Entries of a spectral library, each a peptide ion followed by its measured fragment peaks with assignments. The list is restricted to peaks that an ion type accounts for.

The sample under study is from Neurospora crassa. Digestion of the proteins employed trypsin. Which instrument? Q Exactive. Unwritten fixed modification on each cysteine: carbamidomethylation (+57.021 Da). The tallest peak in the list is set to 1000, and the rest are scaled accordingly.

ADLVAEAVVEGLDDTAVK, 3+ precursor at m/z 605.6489
102.056 <208> imm(E)
129.103 <1000> y1-18
130.086 <152> y1-17
147.113 <285> y1
187.072 <213> b2
201.124 <368> y4-17^2
246.182 <151> y2
272.124 <302> AEA internal
300.156 <514> b3
399.225 <187> b4
418.268 <237> y4
470.261 <150> b5
533.292 <158> y5
599.305 <192> b6
648.324 <244> y6
670.347 <206> b7
818.427 <397> y8
929.457 <139> y9-18
947.473 <203> y9
Match confidence: confident

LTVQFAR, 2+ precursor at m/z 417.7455
101.072 <110> imm(Q)
112.087 <117> imm(R-17)
120.081 <584> imm(F)
158.093 <150> y1-17
173.129 <323> TV-28 internal
175.119 <784> y1
183.113 <291> TV-18 internal
187.145 <551> a2
197.129 <333> b2-18
201.124 <188> TV internal
215.140 <227> b2
228.135 <196> VQ internal
229.131 <144> y2-17
246.156 <112> y2
376.199 <232> y3-17
393.225 <485> y3
503.274 <124> y4-18
504.258 <204> y4-17
521.285 <815> y4
620.353 <1000> y5
721.401 <662> y6
Match confidence: confident

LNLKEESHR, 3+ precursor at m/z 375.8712
110.072 <875> imm(H)
112.087 <108> imm(R-17)
158.092 <121> y1-17
175.120 <1000> y1
200.140 <414> a2
211.108 <116> b2-17
228.135 <176> b2
312.178 <133> y2
341.219 <103> b3
393.200 <307> y6^2
399.210 <274> y3
449.740 <138> y7^2
476.248 <140> b8^2
528.254 <395> y4
639.285 <153> y5-18
657.296 <781> y5
785.392 <363> y6
Match confidence: confident

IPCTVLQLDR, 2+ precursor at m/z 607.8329
158.093 <167> y1-17
175.119 <1000> y1
183.150 <217> a2
211.144 <134> b2
230.096 <222> PC-28 internal
258.090 <281> PC internal
372.226 <156> y6^2
531.291 <190> y4
551.294 <147> y9^2
644.374 <410> y5
743.443 <229> y6
844.491 <621> y7
1004.522 <568> y8
1101.576 <101> y9
Match confidence: confident